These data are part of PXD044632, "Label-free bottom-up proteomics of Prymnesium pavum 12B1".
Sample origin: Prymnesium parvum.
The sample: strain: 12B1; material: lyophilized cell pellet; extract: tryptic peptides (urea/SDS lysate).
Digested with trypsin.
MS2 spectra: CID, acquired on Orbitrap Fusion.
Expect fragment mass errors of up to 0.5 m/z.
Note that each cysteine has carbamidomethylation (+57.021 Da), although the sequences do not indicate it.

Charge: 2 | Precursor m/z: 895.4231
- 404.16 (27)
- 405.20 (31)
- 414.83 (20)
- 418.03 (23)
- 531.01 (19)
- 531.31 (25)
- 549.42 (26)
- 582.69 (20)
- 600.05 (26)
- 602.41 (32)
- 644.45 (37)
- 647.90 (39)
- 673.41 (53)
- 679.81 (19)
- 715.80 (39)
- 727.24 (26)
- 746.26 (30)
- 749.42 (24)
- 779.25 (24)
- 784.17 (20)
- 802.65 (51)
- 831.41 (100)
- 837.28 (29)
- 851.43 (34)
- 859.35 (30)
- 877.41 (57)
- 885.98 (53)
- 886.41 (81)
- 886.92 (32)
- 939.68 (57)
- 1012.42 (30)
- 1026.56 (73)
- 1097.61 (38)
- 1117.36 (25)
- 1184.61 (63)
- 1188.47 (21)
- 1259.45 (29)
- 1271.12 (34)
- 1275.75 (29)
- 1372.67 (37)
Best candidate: TNFDQSASHEAALATAR
Probability: 99%
Modifications: none | Share of listed intensity explained: 46% | Backbone bonds with an ion: 9 of 16 | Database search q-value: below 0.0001 | From protein: Uncharacterized protein (AB1Y20_020137, A0AB34JU92) | Location: 294-310 | Organism: Prymnesium parvum | Measured neutral mass: 1788.832 Da
Fragment matches: 531.31 (y5), 549.42 (y11(2+)), 602.41 (y6), 673.41 (y7), 746.26 (b7-H2O), 802.65 (y8), 851.43 (b8), 886.41 (parent-H2O(2+)), 939.68 (y9), 1026.56 (y10), 1097.61 (y11), 1117.36 (b10), 1184.61 (y12), 1188.47 (b11), 1259.45 (b12), 1372.67 (b13)